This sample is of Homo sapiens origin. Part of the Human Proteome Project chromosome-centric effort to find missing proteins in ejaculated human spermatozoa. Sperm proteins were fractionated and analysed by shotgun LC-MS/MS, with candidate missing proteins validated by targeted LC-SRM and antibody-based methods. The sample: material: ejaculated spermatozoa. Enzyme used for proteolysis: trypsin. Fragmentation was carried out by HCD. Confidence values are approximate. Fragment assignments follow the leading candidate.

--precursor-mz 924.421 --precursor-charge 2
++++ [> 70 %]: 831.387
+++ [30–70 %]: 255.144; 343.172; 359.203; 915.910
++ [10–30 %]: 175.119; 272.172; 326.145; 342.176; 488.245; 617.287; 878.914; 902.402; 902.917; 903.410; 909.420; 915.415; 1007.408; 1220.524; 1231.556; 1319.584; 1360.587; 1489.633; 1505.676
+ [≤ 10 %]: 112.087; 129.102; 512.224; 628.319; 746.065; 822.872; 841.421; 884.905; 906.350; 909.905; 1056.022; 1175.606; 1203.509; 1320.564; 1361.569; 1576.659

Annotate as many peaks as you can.
- 831.387: y13(2+)
- 359.203: y3
- 915.910: precursor-NH3(2+)
- 343.172: b3
- 255.144: y2-NH3
- 488.245: y4
- 1489.633: b12
- 1220.524: y10
- 915.415: precursor-H2O(2+)
- 1007.408: y8
- 1505.676: y12
- 617.287: y5
- 175.119: y1
- 1360.587: b11
- 326.145: b3-NH3
- 272.172: y2
- 1319.584: y11
- 342.176: y3-NH3
- 1231.556: b10
- 1576.659: b13
- 906.350: y7
- 112.087: immonium R-NH3
- 628.319: b5
- 841.421: b7
- 822.872: y13-NH3(2+)
- 512.224: b4-NH3
- 1203.509: y10-NH3

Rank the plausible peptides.
ADRWVNVTC(+57.02)EEESPR 99%

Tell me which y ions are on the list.
y1, y2, y3, y4, y5, y7, y8, y10, y11, y12 and y13.

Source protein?
Kelch-like protein 10 (KLHL10, Q6JEL2), residues 315 to 329.

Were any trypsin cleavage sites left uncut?
1; cleavage was missed after R3.